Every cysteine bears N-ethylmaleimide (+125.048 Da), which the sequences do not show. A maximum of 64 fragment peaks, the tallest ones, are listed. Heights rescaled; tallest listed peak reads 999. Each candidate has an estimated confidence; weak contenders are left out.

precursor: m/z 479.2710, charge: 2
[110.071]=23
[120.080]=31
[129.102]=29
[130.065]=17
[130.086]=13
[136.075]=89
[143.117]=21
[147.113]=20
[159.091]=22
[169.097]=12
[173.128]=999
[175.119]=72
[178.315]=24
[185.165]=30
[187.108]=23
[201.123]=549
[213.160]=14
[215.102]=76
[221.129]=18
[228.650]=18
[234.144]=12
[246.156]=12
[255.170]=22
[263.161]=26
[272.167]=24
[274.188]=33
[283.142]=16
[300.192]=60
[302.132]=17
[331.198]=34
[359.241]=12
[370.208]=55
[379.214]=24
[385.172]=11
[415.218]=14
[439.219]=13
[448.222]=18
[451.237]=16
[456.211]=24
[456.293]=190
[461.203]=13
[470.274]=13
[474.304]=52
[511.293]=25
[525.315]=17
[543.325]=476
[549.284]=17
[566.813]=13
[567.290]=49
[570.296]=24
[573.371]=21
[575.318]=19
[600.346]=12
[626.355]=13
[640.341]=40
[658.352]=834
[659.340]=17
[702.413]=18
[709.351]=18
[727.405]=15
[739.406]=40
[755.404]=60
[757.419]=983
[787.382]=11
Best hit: SLVDSPLAR, confident, 99%
Bonds covered: 7 of 8
Order taken from the database: S1-L2
Explained peaks: 175.12: y1, 246.16: y2, 359.24: y3, 456.29: y4, 228.65: y4++, 543.33: y5, 272.17: y5++, 658.35: y6, 757.42: y7, 379.21: y7++, 201.12: b2, 300.19: b3, 415.22: b4, 525.32: y5-H2O, 263.16: y5-H2O++, 640.34: y6-H2O, 739.41: y7-H2O, 370.21: y7-H2O++, 173.13: a2, 185.17: LV-CO internal, 187.11: VD-CO internal, 213.16: LV internal, 215.10: VD internal

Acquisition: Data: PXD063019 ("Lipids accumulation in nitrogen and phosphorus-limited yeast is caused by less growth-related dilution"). The study's record names Yarrowia lipolytica and Rhodotorula toruloides. The sample: strain: IFO0880; material: cells; method: label-free data-dependent acquisition, Orbitrap Fusion Lumos. The enzyme used for digestion was trypsin. Ion dissociation was performed by HCD.